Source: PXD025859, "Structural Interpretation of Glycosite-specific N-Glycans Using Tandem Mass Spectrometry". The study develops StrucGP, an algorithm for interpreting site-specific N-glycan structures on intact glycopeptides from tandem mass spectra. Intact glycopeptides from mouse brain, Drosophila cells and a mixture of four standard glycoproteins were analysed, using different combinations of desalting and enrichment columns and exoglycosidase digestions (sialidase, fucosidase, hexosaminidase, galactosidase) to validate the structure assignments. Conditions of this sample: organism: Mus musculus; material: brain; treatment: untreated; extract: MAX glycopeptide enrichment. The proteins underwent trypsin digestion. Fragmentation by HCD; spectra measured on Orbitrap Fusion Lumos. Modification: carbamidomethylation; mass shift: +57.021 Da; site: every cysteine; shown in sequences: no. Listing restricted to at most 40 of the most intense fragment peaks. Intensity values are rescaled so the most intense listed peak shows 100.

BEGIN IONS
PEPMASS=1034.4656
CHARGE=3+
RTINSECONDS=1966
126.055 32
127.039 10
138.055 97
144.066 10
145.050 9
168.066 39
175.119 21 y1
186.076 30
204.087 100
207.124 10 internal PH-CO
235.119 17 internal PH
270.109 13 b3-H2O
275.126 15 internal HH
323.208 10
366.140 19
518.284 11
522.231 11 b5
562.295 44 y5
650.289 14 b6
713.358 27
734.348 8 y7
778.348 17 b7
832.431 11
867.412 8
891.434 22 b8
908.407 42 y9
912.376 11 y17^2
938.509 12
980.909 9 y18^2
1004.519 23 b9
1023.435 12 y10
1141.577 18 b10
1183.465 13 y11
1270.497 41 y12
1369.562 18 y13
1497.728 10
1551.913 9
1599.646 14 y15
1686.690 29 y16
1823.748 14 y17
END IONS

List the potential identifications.
[Acetyl]-ASSPHQQLLHHHSTEVSCDSSGDSNSVR (99%)

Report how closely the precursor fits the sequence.
Theoretical m/z 1034.4624; mass error +3.1 ppm.

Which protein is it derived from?
Adenylate cyclase type 9 (Adcy9, P51830, Mus musculus), residues 2 to 29.

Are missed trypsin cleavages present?
It has none.